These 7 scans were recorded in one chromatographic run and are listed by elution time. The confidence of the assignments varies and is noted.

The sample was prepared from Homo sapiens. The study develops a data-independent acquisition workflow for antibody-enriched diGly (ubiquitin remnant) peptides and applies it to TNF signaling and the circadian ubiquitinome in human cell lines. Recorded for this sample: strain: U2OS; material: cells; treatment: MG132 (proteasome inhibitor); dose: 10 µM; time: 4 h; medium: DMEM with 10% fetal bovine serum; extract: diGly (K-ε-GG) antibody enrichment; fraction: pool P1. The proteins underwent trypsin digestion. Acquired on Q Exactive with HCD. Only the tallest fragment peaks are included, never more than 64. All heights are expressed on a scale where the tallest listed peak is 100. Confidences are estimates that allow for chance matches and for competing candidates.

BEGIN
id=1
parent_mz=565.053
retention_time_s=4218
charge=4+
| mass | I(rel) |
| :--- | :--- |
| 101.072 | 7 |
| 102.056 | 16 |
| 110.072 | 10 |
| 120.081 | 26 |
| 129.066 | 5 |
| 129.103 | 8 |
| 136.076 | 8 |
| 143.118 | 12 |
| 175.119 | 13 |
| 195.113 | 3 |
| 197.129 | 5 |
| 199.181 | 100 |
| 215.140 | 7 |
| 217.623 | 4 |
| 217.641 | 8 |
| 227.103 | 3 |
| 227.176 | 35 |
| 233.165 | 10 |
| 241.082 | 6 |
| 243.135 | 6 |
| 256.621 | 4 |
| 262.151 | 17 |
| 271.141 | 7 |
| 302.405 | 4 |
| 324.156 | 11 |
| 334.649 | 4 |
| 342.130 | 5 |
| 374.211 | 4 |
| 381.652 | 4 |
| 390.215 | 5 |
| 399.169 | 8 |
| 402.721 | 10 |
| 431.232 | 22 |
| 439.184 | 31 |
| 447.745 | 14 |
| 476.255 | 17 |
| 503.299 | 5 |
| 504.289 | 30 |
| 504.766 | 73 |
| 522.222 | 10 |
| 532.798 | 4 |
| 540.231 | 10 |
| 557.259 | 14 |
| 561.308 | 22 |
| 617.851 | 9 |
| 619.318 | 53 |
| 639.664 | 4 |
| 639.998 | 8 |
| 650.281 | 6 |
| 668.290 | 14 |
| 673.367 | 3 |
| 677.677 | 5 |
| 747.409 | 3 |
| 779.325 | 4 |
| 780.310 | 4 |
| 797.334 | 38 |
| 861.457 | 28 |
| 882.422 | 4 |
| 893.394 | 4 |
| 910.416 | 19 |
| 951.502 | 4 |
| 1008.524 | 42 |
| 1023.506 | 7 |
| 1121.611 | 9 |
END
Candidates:
#1 LLPPEDTQELIFK(gg)DK(gg)SR, 0.90
Modifications: a diglycine remnant of ubiquitin on K13 and a diglycine remnant of ubiquitin on K15
Explained intensity: 69%
Species: Homo sapiens
Observed mass: 2256.183 Da
Order taken from the database: P3-E9
Matched peaks: 101.072 imm. Q, 102.056 imm. E, 120.081 imm. F, 175.119 y_1, 195.113 int(PP), 199.181 a_2, 215.140 int(EL-CO), 227.103 int(PE), 227.176 b_2, 243.135 int(EL), 262.151 y_2, 324.156 int(PPE), 342.130 int(PED), 390.215 int(FK(gg)), 431.232 y_5²⁺, 439.184 int(PPED), 503.299 int(IFK(gg)), 504.289 y_3, 504.766 y_6²⁺, 540.231 int(PPEDT), 561.308 y_7²⁺, 617.851 y_8²⁺, 619.318 y_4, 668.290 int(PPEDTQ), 673.367 y_9-H2O²⁺, 677.677 y_15³⁺, 861.457 y_5, 1008.524 y_6, 1023.506 b_9, 1121.611 y_7

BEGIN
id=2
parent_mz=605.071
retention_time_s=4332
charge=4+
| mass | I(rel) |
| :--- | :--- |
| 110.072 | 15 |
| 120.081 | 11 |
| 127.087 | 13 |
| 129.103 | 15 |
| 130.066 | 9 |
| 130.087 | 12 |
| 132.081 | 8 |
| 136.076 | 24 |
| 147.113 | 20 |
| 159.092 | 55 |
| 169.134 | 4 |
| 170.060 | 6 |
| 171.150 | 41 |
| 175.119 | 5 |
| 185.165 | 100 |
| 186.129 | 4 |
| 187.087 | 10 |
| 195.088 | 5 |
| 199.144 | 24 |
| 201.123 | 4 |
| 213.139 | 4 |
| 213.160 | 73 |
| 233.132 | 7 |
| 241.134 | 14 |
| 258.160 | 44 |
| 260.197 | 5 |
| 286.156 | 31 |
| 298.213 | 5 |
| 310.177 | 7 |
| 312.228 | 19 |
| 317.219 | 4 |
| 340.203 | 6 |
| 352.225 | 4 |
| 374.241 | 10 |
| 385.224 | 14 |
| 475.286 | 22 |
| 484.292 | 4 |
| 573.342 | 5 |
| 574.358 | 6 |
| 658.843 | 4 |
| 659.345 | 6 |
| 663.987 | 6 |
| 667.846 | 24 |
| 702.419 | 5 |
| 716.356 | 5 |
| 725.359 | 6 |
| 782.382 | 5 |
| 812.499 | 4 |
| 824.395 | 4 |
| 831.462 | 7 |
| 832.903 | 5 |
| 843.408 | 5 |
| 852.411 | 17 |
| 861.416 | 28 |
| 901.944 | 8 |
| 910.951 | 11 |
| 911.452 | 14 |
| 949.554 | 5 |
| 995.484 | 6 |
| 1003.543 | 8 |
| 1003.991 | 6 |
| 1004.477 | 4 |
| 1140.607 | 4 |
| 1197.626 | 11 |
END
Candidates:
#1 IVVVWVGTNN(deam)HGHTAEQVTGGIK, 0.85
#2 IVVVWVGTN(deam)NHGHTAEQVTGGIK, 0.15
The doubt is over which residue is modified.
Modifications: deamidation on N10
Explained intensity: 81%
Species: Homo sapiens
Observed mass: 2416.255 Da
Order taken from the database: I1-V2, T14-A15
Matched peaks (top candidate): 110.072 imm. H, 129.103 y_1-H2O, 130.087 y_1-NH3, 147.113 y_1, 159.092 imm. W, 171.150 int(VV-CO), 185.165 a_2, 195.088 int(HG), 199.144 int(VV), 201.123 int(VT), 213.160 b_2, 258.160 int(VW-CO), 260.197 y_2, 286.156 int(VW), 298.213 int(VVV), 312.228 b_3, 317.219 y_3, 374.241 y_4, 385.224 int(VVW), 475.286 y_5, 484.292 int(VVVW), 574.358 y_6, 658.843 y_13-H2O²⁺, 659.345 y_13-H2O²⁺ 13C, 667.846 y_13²⁺, 702.419 y_7, 716.356 y_14-H2O²⁺, 725.359 y_14²⁺, 782.382 y_15²⁺, 824.395 y_16-NH3²⁺, 831.462 y_8, 832.903 y_16²⁺, 852.411 y_17-H2O²⁺, 861.416 y_17²⁺, 901.944 y_18-H2O²⁺, 910.951 y_18²⁺, 911.452 y_18²⁺ 13C, 995.484 y_19-NH3²⁺, 1003.543 y_10, 1003.991 y_19²⁺, 1140.607 y_11, 1197.626 y_12

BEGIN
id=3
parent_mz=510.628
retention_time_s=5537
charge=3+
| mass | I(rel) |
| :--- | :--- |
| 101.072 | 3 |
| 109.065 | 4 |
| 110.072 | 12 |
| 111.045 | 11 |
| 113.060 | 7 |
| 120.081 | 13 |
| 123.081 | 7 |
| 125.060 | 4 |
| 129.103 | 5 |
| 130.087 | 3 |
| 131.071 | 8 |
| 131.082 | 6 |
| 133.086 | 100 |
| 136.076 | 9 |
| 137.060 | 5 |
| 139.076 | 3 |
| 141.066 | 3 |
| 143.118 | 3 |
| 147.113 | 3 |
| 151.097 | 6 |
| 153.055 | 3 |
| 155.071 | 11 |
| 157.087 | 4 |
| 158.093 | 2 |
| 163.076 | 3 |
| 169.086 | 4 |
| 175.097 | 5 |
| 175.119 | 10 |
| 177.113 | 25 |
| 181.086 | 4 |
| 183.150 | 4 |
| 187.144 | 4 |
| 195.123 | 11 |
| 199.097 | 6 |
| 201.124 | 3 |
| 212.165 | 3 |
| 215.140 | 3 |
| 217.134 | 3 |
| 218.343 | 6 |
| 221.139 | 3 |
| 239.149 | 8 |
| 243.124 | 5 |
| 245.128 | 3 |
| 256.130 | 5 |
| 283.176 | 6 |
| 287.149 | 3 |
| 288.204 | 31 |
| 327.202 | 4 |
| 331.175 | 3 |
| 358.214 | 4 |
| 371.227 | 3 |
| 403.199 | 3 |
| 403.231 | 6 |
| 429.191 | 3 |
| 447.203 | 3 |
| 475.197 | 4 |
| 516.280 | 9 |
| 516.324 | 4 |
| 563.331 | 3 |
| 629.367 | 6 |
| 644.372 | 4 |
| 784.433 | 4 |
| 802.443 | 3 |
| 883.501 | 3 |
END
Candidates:
#1 (cam)-TPFLLVGTQIDLR, 0.75
#2 something unlisted, 0.25
Observed mass: 1528.862 Da
Matched peaks: 101.072 imm. Q, 120.081 imm. F, 131.082 a_1, 158.093 y_1-NH3, 175.119 y_1, 256.130 b_2, 288.204 y_2, 358.214 int(PFL), 371.227 int(LVGT), 403.199 b_3, 403.231 y_3, 516.280 b_4, 629.367 b_5, 644.372 y_5, 784.433 y_7-H2O, 802.443 y_7, 883.501 y_8-H2O

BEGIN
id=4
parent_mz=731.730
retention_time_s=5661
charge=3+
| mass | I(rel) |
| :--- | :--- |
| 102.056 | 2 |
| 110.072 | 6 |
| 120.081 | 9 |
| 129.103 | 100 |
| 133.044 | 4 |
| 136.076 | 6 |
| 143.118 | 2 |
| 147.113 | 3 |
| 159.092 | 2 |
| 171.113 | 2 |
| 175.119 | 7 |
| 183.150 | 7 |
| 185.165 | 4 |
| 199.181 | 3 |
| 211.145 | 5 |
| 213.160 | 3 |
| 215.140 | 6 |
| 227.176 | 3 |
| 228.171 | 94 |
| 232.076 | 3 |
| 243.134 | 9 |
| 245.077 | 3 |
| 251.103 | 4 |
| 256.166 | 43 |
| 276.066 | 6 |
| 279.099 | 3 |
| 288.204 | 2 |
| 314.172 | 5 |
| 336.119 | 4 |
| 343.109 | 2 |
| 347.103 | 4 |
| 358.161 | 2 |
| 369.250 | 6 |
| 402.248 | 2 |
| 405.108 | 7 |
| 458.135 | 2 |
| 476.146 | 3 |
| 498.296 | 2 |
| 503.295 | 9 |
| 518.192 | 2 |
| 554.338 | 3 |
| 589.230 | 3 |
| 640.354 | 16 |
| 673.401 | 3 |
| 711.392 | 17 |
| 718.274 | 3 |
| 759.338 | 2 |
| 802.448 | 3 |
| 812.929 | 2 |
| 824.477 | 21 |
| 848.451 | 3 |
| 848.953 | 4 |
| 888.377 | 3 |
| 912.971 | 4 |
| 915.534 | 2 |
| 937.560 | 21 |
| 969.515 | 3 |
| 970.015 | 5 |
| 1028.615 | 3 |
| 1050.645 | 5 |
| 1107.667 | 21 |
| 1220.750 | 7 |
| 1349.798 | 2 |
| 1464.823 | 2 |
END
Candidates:
#1 (cam)-VVIEAC(cam)DELGIILAHTNLR, 0.70
#2 something unlisted, 0.30
Observed mass: 2192.168 Da
Matched peaks: 102.056 imm. E, 110.072 imm. H, 129.103 a_1, 133.044 imm. C(cam), 143.118 int(LG-CO), 171.113 int(LG), 175.119 y_1, 185.165 int(VI-CO), 199.181 int(II-CO), 213.160 int(VI), 215.140 int(IE-CO), 227.176 int(II), 228.171 a_2, 232.076 int(AC(cam)), 243.134 int(IE), 245.077 int(DE), 256.166 b_2, 276.066 int(C(cam)D), 288.204 y_2, 314.172 int(IEA), 347.103 int(AC(cam)D), 358.161 int(DEL), 369.250 b_3, 402.248 y_3, 405.108 int(C(cam)DE), 476.146 int(EAC(cam)D), 498.296 b_4, 503.295 y_4, 518.192 int(C(cam)DEL), 554.338 y_10²⁺, 640.354 y_5, 711.392 y_6, 812.929 y_14²⁺, 824.477 y_7, 848.451 y_15²⁺, 848.953 y_15²⁺ 13C, 912.971 y_16²⁺, 937.560 y_8, 969.515 y_17²⁺, 970.015 y_17²⁺ 13C, 1050.645 y_9, 1107.667 y_10, 1220.750 y_11, 1349.798 y_12, 1464.823 y_13

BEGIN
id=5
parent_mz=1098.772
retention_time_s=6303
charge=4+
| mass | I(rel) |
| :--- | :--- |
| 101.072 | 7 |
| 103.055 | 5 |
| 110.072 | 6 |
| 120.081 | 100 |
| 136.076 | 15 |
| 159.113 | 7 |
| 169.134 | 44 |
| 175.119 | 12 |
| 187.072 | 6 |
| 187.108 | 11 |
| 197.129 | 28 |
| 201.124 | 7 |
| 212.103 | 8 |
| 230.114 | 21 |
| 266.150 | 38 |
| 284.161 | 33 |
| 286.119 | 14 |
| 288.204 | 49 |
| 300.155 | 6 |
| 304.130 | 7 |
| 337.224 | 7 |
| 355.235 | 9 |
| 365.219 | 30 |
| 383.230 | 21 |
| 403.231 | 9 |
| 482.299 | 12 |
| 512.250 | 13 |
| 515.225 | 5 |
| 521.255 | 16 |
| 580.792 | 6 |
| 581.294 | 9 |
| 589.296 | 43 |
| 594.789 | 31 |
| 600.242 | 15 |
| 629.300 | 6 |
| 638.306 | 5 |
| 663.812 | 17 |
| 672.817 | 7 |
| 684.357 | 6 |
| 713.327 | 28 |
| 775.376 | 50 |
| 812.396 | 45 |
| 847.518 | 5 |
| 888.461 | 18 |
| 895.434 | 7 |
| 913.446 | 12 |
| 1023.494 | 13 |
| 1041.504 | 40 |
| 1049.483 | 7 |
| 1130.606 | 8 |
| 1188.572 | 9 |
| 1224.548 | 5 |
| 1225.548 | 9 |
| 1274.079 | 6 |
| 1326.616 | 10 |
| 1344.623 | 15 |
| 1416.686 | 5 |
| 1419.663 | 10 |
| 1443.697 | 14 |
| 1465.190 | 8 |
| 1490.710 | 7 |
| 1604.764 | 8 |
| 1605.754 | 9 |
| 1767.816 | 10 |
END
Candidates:
#1 DAFEHIVTQFSSVPVSVVSDSYDIYNAC(cam)EK(gg)IWGEDLR with an M+2 precursor, 0.99
Modifications: carbamidomethylation on C28 and a diglycine remnant of ubiquitin on K30
Explained intensity: 85%
Species: Homo sapiens
Observed mass: 4391.059 Da (M+2 peak)
Order taken from the database: D1-A2, F3-H5, S12-V13, P14-V17, S19-I24, C28-E29, G33-E34
Matched peaks: 101.072 imm. Q, 110.072 imm. H, 120.081 imm. F, 136.076 imm. Y, 159.113 int(SV-CO), 169.134 int(VP-CO), 175.119 y_1, 187.072 b_2, 187.108 int(SV), 197.129 int(VP), 201.124 int(VT), 212.103 int(TQ-H2O), 230.114 int(TQ), 266.150 int(SVP-H2O), 284.161 int(SVP), 288.204 y_2, 383.230 int(SVPV), 403.231 y_3, 482.299 int(PVSVV), 512.250 b_9-H2O²⁺, 521.255 b_9²⁺, 589.296 y_5, 594.789 b_10²⁺, 600.242 b_5, 629.300 b_11-H2O²⁺, 638.306 b_11²⁺, 672.817 b_12-H2O²⁺, 713.327 b_6, 775.376 y_6, 812.396 b_7, 888.461 y_7, 895.434 b_8-H2O, 913.446 b_8, 1023.494 b_9-H2O, 1041.504 b_9, 1130.606 y_8, 1188.572 b_10, 1224.548 y_19²⁺, 1274.079 y_20²⁺, 1344.623 b_12-H2O, 1419.663 y_10, 1443.697 b_13-H2O, 1465.190 y_24²⁺, 1490.710 y_11, 1604.764 y_12, 1605.754 y_12 13C, 1767.816 y_13

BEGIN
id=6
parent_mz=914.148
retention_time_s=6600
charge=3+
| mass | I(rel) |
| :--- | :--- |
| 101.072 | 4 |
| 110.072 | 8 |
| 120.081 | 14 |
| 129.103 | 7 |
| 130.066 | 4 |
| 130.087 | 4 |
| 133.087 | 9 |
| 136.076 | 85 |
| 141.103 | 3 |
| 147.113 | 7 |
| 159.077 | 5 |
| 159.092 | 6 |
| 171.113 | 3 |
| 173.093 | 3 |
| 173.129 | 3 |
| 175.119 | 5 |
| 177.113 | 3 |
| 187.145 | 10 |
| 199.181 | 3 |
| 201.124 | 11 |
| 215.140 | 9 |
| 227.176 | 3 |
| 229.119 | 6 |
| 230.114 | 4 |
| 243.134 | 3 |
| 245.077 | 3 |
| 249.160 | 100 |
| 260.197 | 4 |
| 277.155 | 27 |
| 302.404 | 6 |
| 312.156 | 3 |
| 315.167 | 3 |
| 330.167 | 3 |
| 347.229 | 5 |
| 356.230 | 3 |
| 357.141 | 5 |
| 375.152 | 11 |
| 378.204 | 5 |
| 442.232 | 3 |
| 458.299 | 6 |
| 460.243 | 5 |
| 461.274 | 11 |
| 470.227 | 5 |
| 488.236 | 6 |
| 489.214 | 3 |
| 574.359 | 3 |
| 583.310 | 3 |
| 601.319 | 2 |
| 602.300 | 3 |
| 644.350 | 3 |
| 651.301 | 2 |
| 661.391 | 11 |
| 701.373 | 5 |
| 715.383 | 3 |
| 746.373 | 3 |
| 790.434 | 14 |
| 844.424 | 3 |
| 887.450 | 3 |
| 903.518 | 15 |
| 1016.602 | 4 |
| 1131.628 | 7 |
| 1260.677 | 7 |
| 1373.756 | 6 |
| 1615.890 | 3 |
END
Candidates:
#1 YITGTDILDMK(gg)LEDILESINSIK with an M+2 precursor, 0.99
Modifications: a diglycine remnant of ubiquitin on K11
Explained intensity: 77%
Species: Homo sapiens
Observed mass: 2739.422 Da (M+2 peak)
Order taken from the database: Y1-I2, G4-D6, I7-M10
Matched peaks: 129.103 y_1-H2O, 130.087 y_1-NH3, 136.076 imm. Y, 147.113 y_1, 159.077 int(TG), 173.129 int(SI-CO), 187.145 int(IT-CO), 199.181 int(IL-CO), 201.124 int(SI), 215.140 int(IT), 227.176 int(IL), 229.119 int(DI), 243.134 int(LE), 245.077 int(ED), 249.160 a_2, 260.197 y_2, 277.155 b_2, 312.156 int(TDI-H2O), 315.167 int(SIN), 330.167 int(TDI), 347.229 y_3, 356.230 int(K(gg)L), 375.152 int(TGTD), 378.204 b_3, 461.274 y_4, 489.214 int(DMK(gg)), 574.359 y_5, 602.300 int(LDMK(gg)), 651.301 b_6, 661.391 y_6, 746.373 b_7-H2O, 790.434 y_7, 903.518 y_8, 1016.602 y_9, 1131.628 y_10, 1260.677 y_11, 1373.756 y_12, 1615.890 y_13

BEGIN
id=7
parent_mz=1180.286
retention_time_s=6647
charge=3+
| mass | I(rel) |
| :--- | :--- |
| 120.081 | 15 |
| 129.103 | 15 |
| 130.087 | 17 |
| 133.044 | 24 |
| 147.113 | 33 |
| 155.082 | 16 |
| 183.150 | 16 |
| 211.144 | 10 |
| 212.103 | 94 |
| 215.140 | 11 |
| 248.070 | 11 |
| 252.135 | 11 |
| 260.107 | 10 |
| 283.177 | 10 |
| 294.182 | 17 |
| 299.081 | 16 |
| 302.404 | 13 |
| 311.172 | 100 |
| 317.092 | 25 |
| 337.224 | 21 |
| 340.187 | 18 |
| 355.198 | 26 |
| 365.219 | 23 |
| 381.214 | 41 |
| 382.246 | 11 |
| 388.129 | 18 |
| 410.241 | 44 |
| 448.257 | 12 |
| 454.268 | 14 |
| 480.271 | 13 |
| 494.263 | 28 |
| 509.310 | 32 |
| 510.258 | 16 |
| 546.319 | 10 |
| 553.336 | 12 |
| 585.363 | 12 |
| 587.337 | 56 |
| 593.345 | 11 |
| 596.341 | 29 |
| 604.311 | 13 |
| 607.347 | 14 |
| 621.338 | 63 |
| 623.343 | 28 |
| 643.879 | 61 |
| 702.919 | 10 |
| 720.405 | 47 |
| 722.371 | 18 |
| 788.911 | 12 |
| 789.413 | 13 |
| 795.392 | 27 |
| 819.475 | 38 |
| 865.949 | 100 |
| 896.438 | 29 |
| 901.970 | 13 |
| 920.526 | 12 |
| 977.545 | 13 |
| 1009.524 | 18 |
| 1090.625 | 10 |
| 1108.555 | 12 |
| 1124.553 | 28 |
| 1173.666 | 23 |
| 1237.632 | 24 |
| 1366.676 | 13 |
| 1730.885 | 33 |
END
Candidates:
#1 PNVPNVVVTGLTLVC(cam)SSAPGPLELDLTGDLESFK, 0.99
Modifications: carbamidomethylation on C15
Explained intensity: 75%
Species: Homo sapiens
Observed mass: 3537.836 Da
Peptide ends: one end was not made by the enzyme
Order taken from the database: P1-N2, P4-V6, T12-A18, P19-G20, P21-L22, G28-D29
Matched peaks: 120.081 imm. F, 129.103 y_1-H2O, 130.087 y_1-NH3, 133.044 imm. C(cam), 147.113 y_1, 155.082 int(PG), 183.150 int(PL-CO), 211.144 int(PL), 212.103 b_2, 215.140 int(LT), 248.070 int(C(cam)S), 252.135 int(PGP), 260.107 int(VC(cam)), 283.177 a_3, 294.182 y_2, 311.172 b_3, 340.187 int(PLE), 365.219 int(PGPL), 381.214 y_3, 410.241 int(VPNV), 494.263 int(PGPLE), 509.310 int(PNVVV), 510.258 y_4, 593.345 a_6, 604.311 b_6-NH3, 607.347 int(PGPLEL), 621.338 b_6, 623.343 y_5, 720.405 b_7, 788.911 y_14²⁺, 789.413 y_14²⁺ 13C, 795.392 y_7, 819.475 b_8, 865.949 y_16²⁺, 896.438 y_8, 920.526 b_9, 977.545 b_10, 1009.524 y_9, 1090.625 b_11, 1124.553 y_10, 1173.666 b_12-H2O, 1237.632 y_11, 1366.676 y_12, 1730.885 y_16